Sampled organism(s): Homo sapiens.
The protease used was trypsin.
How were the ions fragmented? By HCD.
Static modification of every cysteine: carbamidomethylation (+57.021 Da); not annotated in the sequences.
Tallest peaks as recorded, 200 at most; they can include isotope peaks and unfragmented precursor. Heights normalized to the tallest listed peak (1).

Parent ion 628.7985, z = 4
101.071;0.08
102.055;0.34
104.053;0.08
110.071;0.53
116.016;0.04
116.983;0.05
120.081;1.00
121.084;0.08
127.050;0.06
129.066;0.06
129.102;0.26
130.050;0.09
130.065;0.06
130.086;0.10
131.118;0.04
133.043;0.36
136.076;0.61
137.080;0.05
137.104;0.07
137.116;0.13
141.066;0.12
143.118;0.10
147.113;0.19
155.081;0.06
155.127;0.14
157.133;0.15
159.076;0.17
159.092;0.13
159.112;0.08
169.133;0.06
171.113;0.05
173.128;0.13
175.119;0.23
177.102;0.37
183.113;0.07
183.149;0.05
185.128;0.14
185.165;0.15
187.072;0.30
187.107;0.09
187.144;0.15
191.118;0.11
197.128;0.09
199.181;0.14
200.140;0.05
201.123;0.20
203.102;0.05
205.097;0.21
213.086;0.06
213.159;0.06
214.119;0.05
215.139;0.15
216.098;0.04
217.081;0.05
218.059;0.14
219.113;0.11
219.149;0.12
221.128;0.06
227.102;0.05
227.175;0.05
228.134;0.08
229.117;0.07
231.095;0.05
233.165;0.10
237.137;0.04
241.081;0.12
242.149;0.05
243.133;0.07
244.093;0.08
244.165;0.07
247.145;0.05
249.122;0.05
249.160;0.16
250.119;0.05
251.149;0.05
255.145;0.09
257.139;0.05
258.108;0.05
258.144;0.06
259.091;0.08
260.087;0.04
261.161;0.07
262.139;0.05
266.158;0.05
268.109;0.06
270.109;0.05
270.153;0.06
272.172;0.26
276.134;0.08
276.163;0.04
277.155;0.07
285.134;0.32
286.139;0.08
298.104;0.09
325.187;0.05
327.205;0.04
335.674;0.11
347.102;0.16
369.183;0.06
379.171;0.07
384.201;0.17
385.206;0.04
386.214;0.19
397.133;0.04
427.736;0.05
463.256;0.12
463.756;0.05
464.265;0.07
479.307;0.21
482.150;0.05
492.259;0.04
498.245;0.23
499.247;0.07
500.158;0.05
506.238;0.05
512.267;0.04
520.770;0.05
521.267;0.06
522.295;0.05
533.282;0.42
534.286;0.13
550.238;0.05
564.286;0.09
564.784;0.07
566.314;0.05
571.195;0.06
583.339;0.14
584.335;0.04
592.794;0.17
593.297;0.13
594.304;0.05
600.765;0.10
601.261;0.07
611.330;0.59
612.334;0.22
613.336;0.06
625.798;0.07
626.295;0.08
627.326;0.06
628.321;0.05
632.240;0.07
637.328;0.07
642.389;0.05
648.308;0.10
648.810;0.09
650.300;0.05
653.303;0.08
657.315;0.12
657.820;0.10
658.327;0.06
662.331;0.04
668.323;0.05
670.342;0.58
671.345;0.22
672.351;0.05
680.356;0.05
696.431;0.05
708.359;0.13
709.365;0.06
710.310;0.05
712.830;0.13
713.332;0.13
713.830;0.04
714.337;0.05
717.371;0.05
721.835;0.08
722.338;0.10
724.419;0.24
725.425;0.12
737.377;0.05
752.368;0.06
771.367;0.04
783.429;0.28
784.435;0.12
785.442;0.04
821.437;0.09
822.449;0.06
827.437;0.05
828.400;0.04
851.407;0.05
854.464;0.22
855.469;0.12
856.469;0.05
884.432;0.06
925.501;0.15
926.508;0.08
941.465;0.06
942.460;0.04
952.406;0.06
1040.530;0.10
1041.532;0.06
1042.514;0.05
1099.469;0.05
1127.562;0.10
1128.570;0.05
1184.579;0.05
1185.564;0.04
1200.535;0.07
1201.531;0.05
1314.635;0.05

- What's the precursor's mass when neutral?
  First m/z − 1.00728, then × 4: 2511.165 Da.

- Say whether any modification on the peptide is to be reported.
  Yes. Modification entry: deamidation on Q11.

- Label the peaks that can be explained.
  102.055 -> imm E, 110.071 -> imm H, 120.081 -> imm F, 121.084 -> imm F iso1, 133.043 -> imm C(cam), 157.133 -> int(AL-28), 159.076 -> int(GE-28), 175.119 -> y1, 185.128 -> int(AL), 187.072 -> int(GE), 199.181 -> int(LL-28), 200.140 -> int(NL-28), 214.119 -> int(VN), 218.059 -> int(CG), 227.175 -> int(LL), 228.134 -> int(NL), 237.137 -> int(HV), 241.081 -> int(EE-18), 251.149 -> int(LH), 255.145 -> y2-17, 257.139 -> a2, 258.108 -> int(DAA), 259.091 -> int(EE), 260.087 -> int(GSD), 272.172 -> y2, 285.134 -> b2, 286.139 -> b2 iso1, 327.205 -> int(VNL), 335.674 -> y5^2, 347.102 -> int(CGE), 384.201 -> b3, 385.206 -> b3 iso1, 386.214 -> y3, 427.736 -> y7^2, 463.256 -> y8^2, 463.756 -> y8^2 iso1, 464.265 -> int(HVNL), 498.245 -> b4, 499.247 -> b4 iso1, 520.770 -> y9^2, 521.267 -> y9^2 iso1, 533.282 -> y4, 534.286 -> y4 iso1, 564.286 -> y10^2, 564.784 -> y10^2 iso1, 583.339 -> a5, 592.794 -> y11^2, 593.297 -> y11^2 iso1, 611.330 -> b5, 612.334 -> b5 iso1, 613.336 -> b5 iso2, 648.308 -> y12-18^2, 648.810 -> y12-18^2 iso1, 657.315 -> y12^2, 657.820 -> y12^2 iso1, 658.327 -> y12^2 iso2, 670.342 -> y5, 671.345 -> y5 iso1, 672.351 -> y5 iso2, 712.830 -> y13-18^2, 713.332 -> y13-18^2 iso1, 713.830 -> y13-18^2 iso2, 714.337 -> y13-18^2 iso3, 721.835 -> y13^2, 722.338 -> y13^2 iso1, 724.419 -> b6, 725.425 -> b6 iso1, 783.429 -> y6, 784.435 -> y6 iso1, 785.442 -> y6 iso2, 854.464 -> y7, 855.469 -> y7 iso1, 856.469 -> y7 iso2, 925.501 -> y8, 926.508 -> y8 iso1, 941.465 -> b8, 1040.530 -> y9, 1041.532 -> y9 iso1, 1127.562 -> y10, 1128.570 -> y10 iso1, 1184.579 -> y11

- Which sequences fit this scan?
  * FHVNLLCGEEQ[Deamidated]GSDAALHFNPR | 0.99

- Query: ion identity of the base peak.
  m/z 120.081 corresponds to imm F, i.e. the immonium ion of phenylalanine.

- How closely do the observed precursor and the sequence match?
  The expected m/z is 628.7973, making the error +1.9 ppm.

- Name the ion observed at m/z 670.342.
  The identity of the m/z 670.342 peak is y5: the last 5 residues (HFNPR), charge 1+.